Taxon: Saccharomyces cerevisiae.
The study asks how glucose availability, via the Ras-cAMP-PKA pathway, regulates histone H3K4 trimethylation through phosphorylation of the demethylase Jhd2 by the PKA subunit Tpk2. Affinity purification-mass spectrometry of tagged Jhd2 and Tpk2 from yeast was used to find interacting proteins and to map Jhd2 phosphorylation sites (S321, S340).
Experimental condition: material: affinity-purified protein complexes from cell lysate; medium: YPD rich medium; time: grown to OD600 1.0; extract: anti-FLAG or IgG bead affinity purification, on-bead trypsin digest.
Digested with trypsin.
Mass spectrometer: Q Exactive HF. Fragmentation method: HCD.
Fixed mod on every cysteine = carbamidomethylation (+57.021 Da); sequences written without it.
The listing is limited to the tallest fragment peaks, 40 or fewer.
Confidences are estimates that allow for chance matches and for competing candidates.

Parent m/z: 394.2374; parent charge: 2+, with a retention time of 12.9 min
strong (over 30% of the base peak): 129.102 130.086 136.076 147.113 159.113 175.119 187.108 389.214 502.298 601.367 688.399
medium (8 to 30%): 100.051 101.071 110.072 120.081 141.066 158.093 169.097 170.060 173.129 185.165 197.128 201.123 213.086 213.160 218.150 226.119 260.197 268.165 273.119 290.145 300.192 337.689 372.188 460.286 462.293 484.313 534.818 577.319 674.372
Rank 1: VSVLVDR (confident, 99%)
Molecular formula: C34H62N10O11
Explained intensity: 54%
Bond coverage: 6 of 6
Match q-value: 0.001
Neutral mass: 786.460 Da
Order taken from the database: none
Assignments: y6 = 688.399, y1 = 175.119, y4 = 502.298, y5 = 601.367, a2 = 159.113, b2 = 187.108, y3 = 389.214, internal-VL-CO = 185.165, b3-H2O = 268.165, y2-NH3 = 273.119, internal-VL = 213.160, y3-NH3 = 372.188, b2-H2O = 169.097, y2 = 290.145, internal-SVL = 300.192, y1-NH3 = 158.093